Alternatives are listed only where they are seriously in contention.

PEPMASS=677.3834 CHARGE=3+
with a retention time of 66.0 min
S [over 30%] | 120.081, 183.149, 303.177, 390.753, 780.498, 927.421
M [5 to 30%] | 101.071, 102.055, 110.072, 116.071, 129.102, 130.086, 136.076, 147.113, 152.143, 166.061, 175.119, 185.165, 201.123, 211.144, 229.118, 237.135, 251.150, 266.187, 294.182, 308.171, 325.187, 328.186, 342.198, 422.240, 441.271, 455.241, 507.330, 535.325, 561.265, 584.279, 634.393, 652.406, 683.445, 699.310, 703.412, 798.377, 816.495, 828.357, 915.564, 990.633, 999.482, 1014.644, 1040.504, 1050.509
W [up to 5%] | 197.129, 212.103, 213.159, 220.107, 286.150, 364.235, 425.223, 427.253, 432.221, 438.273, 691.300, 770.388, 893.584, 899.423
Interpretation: VHAFEDVELPLPPVQLVK 99%
Elemental formula: C96H152N22O26; Theoretical neutral mass: 2029.1248 Da; Error: +1.8 ppm
Assignments:
ion	m/z
y1	147.113
y6	683.445
y7	780.498
y7^2	390.753
y8	893.584
y9	990.633
b2	237.135
b3	308.171
b4	455.241
b5	584.279
b6	699.310
b7	798.377
b8	927.421
b9	1040.504
y1-H2O	129.102
y1-NH3	130.086
a7	770.388
a8	899.423
int(LP-CO)	183.149
int(LV-CO)	185.165
int(PV)	197.129
int(VE-CO)	201.123
int(LP)	211.144
int(LV)	213.159
int(VE)	229.118
int(PPV)	294.182
int(PVQ)	325.187
int(PPVQ)	422.240
int(PVQL)	438.273
int(PPVQL)	535.325
int(PPVQLV)	634.393
Imm-Q	101.071
Imm-E	102.055
Imm-H	110.072
Imm-F	120.081

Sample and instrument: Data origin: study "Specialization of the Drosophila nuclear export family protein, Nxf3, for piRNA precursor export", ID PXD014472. Material from Drosophila melanogaster was analysed. Sample conditions: strain: w1118; material: ovary; genotype: wild type (control); time: 3-5 days old; treatment: Nxf3 immunoprecipitation; extract: anti-Nxf3 immunoprecipitate, on-bead trypsin digest. Digestion was done with trypsin. How were the spectra acquired? On Q Exactive HF, using HCD.